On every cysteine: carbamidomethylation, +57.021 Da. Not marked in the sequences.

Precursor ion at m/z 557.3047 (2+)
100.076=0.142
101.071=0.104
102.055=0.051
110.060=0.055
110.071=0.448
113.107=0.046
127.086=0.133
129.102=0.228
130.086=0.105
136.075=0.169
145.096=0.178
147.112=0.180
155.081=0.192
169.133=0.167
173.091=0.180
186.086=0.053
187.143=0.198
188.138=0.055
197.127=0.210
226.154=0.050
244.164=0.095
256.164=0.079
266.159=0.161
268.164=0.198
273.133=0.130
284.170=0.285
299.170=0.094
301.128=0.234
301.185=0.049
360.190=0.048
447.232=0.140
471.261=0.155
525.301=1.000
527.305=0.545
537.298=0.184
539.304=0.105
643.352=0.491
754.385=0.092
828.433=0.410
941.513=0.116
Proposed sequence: ATIGQPVYHK (confidence 99%)
Matched intensity: 61%
Bond coverage: 6 of 9
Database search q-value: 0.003
Neutral mass: 1112.595 Da
Peak annotations:
101.071,Imm-Q
110.071,Imm-H
129.102,y(1)-H2O
130.086,y(1)-NH3
136.075,Imm-Y
145.096,a(2)
147.112,y(1)
155.081,b(2)-H2O
169.133,internal PV-CO
173.091,b(2)
186.086,internal GQ
197.127,internal PV
266.159,y(2)-H2O
268.164,b(3)-H2O
273.133,internal YH-CO
284.170,y(2)
299.170,internal IGQ
301.128,internal YH
360.190,internal PVY
447.232,y(3)
643.352,y(5)
754.385,y(6)-NH3
828.433,y(7)
941.513,y(8)

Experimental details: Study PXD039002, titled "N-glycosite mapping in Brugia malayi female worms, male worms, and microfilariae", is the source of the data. Species sampled: Brugia malayi. Sample details: material: whole worms; time: adult female; treatment: PNGase F deglycosylation in 18O water; extract: total tryptic peptides (no enrichment). enzyme=trypsin. The spectra come from Q Exactive, and fragmentation was by HCD.